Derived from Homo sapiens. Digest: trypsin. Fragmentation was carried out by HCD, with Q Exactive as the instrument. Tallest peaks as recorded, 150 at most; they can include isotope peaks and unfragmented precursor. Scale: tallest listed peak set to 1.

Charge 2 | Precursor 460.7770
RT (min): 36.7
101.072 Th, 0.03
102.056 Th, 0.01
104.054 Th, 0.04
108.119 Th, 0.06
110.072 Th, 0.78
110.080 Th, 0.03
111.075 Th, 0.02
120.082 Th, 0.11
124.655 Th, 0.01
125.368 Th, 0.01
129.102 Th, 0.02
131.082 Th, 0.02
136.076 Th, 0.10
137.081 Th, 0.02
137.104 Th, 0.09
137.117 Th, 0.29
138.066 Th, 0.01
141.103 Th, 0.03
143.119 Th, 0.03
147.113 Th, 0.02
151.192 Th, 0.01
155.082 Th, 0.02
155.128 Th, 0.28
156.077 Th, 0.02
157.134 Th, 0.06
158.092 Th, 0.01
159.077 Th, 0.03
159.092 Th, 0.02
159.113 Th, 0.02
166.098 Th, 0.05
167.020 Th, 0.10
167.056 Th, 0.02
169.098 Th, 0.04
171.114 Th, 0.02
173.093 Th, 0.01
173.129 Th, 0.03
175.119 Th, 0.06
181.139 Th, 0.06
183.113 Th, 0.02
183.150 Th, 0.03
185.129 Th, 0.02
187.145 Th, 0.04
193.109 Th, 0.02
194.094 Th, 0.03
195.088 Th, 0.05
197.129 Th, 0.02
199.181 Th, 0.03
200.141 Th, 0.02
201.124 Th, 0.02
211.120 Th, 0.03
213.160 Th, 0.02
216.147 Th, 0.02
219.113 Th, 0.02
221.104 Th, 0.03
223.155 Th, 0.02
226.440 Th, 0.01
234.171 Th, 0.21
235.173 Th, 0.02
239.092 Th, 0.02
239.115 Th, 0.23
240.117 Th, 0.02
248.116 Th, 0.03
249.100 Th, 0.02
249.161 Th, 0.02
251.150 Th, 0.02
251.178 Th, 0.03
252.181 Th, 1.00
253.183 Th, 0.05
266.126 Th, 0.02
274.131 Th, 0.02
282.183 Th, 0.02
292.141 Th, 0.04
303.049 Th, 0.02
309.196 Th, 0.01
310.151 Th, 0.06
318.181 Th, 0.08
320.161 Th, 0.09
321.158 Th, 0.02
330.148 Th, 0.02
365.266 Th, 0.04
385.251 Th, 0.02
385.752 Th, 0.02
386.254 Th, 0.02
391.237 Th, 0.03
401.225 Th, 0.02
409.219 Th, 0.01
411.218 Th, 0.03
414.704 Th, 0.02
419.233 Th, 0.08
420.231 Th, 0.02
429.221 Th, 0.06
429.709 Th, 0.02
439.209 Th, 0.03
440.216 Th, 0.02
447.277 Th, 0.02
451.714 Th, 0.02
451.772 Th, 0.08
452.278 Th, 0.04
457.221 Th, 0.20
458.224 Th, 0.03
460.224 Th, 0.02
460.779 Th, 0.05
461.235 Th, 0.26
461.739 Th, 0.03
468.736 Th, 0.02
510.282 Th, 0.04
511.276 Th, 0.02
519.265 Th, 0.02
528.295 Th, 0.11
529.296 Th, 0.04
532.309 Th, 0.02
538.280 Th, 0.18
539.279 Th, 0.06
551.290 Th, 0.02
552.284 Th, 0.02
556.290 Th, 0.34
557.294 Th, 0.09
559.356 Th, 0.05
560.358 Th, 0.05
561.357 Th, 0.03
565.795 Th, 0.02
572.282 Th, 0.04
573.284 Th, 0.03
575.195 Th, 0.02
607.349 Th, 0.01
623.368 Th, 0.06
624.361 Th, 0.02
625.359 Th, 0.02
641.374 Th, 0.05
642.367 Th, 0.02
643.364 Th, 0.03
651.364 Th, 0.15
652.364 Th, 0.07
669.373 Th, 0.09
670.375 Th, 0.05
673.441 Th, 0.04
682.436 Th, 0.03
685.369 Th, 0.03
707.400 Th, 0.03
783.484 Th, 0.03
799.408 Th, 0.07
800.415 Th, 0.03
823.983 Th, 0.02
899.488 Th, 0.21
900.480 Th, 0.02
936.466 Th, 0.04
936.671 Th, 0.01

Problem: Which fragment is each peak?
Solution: imm. H = 110.072, imm. H 13C = 111.075, imm. F = 120.082, y1-H2O+ = 137.117, internal TA-H2O = 155.082, y1+ = 155.128, internal TA = 173.093, a2+ = 211.120, internal VI = 213.160, internal AF = 219.113, b2-H2O+ = 221.104, y2-H2O+ = 234.171, y2-H2O+ 13C = 235.173, b2+ = 239.115, b2+ 13C = 240.117, y2+ = 252.181, y2+ 13C = 253.183, b3-H2O+ = 292.141, b3+ = 310.151, internal AFV = 318.181, internal TAF = 320.161, y3+ = 365.266, internal TAFV = 419.233, b4-H2O+ = 439.209, b4-H2O+ 13C = 440.216, prec-H2O++ = 451.772, prec-H2O++ 13C = 452.278, b4+ = 457.221, b4+ 13C = 458.224, prec++ = 460.779, a5+ = 528.295, a5+ 13C = 529.296, b5-H2O+ = 538.280, b5-H2O+ 13C = 539.279, b5+ = 556.290, b5+ 13C = 557.294, a6+ = 641.374, b6-H2O+ = 651.364, b6-H2O+ 13C = 652.364, b6+ = 669.373, b6+ 13C = 670.375, y6+ = 682.436, y7+ = 783.484

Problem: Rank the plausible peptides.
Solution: HTAFVIPK[Label:13C(6)15N(2)], 99%

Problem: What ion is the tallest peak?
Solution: That peak, m/z 252.181, is y2+: the last 2 residues (PK), charge 1+.

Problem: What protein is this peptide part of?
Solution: Small ribosomal subunit protein uS9m (MRPS9, P82933), residues 51 to 58.

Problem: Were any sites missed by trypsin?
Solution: Zero missed sites.

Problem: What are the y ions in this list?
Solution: y1, y2, y3, y6 and y7.